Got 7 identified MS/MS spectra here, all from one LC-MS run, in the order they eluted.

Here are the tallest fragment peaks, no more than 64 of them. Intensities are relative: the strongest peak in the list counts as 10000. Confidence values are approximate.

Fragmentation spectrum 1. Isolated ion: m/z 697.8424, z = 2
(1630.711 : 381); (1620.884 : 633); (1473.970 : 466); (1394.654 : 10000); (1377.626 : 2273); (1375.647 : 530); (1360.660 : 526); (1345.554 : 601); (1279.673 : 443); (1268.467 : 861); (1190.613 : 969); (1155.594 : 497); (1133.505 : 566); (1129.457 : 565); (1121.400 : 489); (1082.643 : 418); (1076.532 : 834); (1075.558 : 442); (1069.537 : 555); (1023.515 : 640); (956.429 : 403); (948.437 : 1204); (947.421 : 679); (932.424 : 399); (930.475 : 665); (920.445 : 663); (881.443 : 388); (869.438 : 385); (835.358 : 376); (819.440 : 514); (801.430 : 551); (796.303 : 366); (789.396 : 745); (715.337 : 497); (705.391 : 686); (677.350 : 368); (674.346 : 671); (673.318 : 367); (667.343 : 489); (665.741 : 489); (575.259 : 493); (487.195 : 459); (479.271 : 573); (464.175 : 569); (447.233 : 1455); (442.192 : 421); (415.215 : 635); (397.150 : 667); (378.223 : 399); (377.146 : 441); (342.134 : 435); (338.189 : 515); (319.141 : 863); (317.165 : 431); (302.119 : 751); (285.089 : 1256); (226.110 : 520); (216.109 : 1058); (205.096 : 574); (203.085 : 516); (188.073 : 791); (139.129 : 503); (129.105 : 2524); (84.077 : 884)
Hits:
#1 NEKSFDNIKNW (strong, 90%)
PTMs: none
Backbone bonds with an ion: 4 of 10
Protein's organism: Homo sapiens
Assigned peaks:
447.233  y(3)
948.437  b(8)
319.141  y(2)
1076.532  b(9)
920.445  a(8)
205.096  y(1)
442.192  b(4)-NH3
835.358  b(7)

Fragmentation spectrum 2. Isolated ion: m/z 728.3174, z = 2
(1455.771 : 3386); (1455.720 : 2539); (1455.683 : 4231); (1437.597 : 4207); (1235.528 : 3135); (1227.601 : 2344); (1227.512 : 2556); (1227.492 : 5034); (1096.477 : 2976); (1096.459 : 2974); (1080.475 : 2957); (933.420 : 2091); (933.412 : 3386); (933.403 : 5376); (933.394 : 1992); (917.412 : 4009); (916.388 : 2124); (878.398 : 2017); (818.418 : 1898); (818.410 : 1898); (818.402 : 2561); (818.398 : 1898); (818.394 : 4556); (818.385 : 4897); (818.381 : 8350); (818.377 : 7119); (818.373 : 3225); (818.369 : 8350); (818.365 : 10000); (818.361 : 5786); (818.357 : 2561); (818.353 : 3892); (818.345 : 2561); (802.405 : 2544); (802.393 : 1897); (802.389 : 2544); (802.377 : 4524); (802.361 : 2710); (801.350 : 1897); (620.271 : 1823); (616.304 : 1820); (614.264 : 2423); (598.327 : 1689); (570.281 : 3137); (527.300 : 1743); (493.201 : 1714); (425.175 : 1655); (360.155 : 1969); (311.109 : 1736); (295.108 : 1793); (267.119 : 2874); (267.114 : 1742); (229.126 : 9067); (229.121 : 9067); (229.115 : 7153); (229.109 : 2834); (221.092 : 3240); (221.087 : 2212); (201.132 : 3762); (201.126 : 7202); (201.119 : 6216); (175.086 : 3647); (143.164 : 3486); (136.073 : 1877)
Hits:
#1 VEMYDPTRNEW(ox) (very strong, 98%)
PTMs: oxidation on W11
Backbone bonds with an ion: 6 of 10
Protein's organism: Homo sapiens
Assigned peaks:
229.121  b(2)
818.381  y(6)
201.126  a(2)
933.403  y(7)
221.092  y(1)
1235.528  b(10)
1096.477  y(8)
818.345  b(7)-H2O
1227.512  y(9)
614.264  y(9)²⁺
916.388  y(7)-NH3
360.155  b(3)
801.350  y(6)-NH3
136.073  immonium Y
620.271  y(4)

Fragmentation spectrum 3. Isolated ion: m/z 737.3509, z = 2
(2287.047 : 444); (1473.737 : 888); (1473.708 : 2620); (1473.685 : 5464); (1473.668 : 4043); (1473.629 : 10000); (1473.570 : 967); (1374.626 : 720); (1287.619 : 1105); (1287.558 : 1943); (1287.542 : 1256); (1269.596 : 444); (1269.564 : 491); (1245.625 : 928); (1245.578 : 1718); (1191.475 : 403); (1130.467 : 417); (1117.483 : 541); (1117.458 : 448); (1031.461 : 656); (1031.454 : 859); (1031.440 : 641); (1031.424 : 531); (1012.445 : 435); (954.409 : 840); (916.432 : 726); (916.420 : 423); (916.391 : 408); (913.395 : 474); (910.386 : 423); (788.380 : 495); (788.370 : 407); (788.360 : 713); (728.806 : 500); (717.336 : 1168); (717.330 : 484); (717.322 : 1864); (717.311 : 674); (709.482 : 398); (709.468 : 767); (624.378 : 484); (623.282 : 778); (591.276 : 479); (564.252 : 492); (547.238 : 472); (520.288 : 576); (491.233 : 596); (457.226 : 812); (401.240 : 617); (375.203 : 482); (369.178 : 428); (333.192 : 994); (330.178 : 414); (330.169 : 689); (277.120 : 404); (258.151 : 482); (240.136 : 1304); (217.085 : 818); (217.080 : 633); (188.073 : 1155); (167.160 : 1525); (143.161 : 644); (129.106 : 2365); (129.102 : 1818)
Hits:
#1 VEKYSFEEEKW (strong, 90%)
PTMs: none
Backbone bonds with an ion: 7 of 10
Protein's organism: Homo sapiens
Assigned peaks:
1473.685  prec
1245.578  y(9)
333.192  y(2)
954.409  y(7)
1374.626  y(10)
1117.483  y(8)
591.276  y(4)
1269.596  b(10)
369.178  b(6)-NH3²⁺

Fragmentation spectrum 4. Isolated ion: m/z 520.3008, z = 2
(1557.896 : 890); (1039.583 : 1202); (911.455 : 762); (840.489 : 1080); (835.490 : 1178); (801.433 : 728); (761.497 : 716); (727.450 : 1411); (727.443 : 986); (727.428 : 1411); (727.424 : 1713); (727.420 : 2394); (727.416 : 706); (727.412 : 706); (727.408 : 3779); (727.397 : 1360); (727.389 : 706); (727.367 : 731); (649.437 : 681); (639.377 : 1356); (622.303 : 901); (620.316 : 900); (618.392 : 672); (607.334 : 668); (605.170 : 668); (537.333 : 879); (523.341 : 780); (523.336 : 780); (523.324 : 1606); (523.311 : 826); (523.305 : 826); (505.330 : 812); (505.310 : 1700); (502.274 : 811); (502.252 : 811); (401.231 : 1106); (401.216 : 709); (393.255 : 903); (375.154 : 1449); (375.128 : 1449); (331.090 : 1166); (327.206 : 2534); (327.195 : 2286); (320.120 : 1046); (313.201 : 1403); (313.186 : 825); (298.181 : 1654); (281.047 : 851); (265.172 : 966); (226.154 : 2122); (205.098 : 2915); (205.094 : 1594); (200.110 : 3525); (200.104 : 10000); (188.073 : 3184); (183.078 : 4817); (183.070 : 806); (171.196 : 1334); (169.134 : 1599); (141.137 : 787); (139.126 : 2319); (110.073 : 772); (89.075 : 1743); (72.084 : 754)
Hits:
#1 AQIPKTPVW (very strong, 99%)
PTMs: none
Backbone bonds with an ion: 5 of 8
Protein's organism: Homo sapiens
Assigned peaks:
200.104  b(2)
183.078  b(2)-NH3
205.098  y(1)
523.324  internal-PKTPV
639.377  b(6)
1039.583  prec
835.490  b(8)
840.489  y(7)
313.186  b(3)
502.274  y(4)
401.216  y(3)
727.412  y(6)

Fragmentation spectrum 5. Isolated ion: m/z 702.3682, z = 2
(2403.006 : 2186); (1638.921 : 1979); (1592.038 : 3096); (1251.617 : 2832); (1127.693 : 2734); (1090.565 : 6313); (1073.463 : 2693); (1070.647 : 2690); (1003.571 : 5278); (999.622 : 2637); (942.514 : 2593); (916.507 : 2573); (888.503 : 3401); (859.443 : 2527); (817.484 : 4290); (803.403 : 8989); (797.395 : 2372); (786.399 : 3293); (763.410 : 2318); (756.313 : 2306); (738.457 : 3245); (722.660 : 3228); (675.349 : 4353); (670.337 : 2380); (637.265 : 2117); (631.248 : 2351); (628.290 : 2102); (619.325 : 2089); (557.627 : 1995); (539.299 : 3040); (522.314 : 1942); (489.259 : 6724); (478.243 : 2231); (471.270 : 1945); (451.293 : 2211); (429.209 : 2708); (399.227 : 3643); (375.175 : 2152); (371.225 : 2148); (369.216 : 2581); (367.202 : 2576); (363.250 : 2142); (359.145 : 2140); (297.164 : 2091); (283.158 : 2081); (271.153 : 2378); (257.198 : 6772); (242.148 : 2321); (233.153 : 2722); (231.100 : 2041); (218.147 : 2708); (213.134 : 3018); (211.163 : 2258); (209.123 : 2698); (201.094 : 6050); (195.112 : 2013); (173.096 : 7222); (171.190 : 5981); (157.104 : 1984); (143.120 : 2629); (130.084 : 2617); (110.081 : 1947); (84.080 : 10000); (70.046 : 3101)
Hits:
#1 AEISSLQSVRQW (strong, 90%)
PTMs: none
Backbone bonds with an ion: 5 of 11
Protein's organism: Homo sapiens
Assigned peaks:
803.403  y(6)
489.259  y(3)
1090.565  y(9)
675.349  y(5)
786.399  y(6)-NH3
916.507  y(7)

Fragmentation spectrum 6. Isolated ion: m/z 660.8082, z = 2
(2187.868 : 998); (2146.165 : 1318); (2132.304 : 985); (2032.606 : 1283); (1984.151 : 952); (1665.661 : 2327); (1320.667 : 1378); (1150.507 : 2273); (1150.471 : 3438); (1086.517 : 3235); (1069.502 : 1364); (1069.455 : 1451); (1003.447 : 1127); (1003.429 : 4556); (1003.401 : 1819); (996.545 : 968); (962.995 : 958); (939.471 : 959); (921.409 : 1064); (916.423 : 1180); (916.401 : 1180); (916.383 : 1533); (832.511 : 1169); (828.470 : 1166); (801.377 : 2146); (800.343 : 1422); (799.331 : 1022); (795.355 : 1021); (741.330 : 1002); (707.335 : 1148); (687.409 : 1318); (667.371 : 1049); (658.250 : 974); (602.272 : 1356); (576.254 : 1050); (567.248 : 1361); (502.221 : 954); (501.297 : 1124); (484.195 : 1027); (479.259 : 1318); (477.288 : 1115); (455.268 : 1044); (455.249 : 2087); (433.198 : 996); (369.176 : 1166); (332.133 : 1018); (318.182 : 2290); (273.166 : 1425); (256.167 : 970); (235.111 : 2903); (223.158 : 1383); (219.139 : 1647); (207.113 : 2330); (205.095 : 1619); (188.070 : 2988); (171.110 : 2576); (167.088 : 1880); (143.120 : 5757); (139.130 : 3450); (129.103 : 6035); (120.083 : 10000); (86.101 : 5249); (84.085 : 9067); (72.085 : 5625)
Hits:
#1 AVFSDAQM(ox)HIW (very strong, 99%)
PTMs: oxidation on M8
Backbone bonds with an ion: 8 of 10
Protein's organism: Homo sapiens
Assigned peaks:
120.083  immonium F
143.120  a(2)
1003.429  b(9)
171.110  b(2)
318.182  b(3)
1150.507  y(9)
801.377  y(6)
455.249  y(3)
205.095  y(1)
567.248  y(9)-NH3²⁺
602.272  y(4)
916.401  y(7)
484.195  internal-AQM(ox)H
502.221  b(9)²⁺

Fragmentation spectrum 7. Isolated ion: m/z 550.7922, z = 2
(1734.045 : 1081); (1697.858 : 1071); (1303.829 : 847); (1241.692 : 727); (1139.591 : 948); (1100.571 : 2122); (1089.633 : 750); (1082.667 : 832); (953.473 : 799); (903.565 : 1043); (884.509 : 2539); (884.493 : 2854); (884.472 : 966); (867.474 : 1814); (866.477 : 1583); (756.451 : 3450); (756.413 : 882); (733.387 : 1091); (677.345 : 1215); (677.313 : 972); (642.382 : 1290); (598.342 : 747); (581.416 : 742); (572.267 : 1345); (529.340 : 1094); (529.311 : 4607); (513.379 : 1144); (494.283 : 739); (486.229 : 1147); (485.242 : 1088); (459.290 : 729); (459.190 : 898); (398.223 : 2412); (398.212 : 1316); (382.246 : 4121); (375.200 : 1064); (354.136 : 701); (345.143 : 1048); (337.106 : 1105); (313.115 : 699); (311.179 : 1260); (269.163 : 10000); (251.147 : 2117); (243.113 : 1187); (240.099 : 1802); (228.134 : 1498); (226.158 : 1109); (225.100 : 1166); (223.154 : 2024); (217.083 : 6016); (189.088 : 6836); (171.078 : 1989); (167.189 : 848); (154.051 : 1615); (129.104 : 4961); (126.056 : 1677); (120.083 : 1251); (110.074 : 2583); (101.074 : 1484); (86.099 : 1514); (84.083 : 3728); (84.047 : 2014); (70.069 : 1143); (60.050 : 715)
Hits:
#1 SEQNLFLHI (very strong, 99%)
PTMs: none
Backbone bonds with an ion: 7 of 8
Protein's organism: Homo sapiens
Assigned peaks:
269.163  y(2)
189.088  a(2)
217.083  b(2)
529.311  y(4)
382.246  y(3)
756.451  y(6)
884.493  y(7)
110.074  immonium H
398.223  internal-FLH
1100.571  prec
867.474  y(7)-NH3
86.099  immonium L/I
228.134  internal-NL
572.267  b(5)
120.083  immonium F
485.242  b(8)²⁺
345.143  b(3)
459.190  b(4)

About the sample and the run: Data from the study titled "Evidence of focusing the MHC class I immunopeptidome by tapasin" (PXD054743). In terms of species, the sample is from Homo sapiens. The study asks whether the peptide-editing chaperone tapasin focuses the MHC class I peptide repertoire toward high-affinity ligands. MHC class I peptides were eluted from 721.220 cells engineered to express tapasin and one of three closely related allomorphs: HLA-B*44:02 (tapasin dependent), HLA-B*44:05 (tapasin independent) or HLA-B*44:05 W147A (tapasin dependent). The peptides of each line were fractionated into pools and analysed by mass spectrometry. Recorded for this sample: strain: LCL 721.220; material: B-lymphoblast cell line; genotype: HLA-B*44:02 with tapasin; extract: MHC class I immunoaffinity purified peptides, acid eluted; fraction: 8. The samples were not digested with a protease. MS used: TripleTOF 5600.